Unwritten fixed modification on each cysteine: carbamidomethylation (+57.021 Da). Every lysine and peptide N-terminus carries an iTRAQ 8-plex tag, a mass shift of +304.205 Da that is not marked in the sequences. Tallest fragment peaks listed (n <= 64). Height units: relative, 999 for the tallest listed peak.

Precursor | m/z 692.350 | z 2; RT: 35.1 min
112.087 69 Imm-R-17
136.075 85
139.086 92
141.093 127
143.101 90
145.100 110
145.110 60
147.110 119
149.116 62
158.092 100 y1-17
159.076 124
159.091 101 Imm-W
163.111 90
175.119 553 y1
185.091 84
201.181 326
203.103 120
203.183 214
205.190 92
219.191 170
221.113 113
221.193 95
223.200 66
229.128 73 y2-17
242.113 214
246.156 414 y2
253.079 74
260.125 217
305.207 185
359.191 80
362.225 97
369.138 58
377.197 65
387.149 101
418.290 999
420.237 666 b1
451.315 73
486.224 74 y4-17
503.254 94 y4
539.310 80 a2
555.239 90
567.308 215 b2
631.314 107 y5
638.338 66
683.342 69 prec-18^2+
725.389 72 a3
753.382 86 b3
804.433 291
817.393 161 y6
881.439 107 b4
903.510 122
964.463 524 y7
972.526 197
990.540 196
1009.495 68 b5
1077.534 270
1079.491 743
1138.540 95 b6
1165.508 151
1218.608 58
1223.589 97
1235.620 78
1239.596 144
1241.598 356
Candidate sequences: {"DFWQQEAR": "confident"}
Elemental formula: C55[13C]7H90N17[15N]O18
Cleavages seen: 7 of 7
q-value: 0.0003
Observed mass: 1382.685 Da
Stretches of unproven order: none

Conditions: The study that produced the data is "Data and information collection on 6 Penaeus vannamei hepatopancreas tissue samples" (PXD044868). Sampled organism(s): Penaeus vannamei. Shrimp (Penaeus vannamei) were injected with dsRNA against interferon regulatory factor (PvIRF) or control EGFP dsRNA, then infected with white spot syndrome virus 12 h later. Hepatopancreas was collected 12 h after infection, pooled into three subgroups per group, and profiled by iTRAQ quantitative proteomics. Protein digestion was performed with trypsin. The instrument used was Q Exactive HF.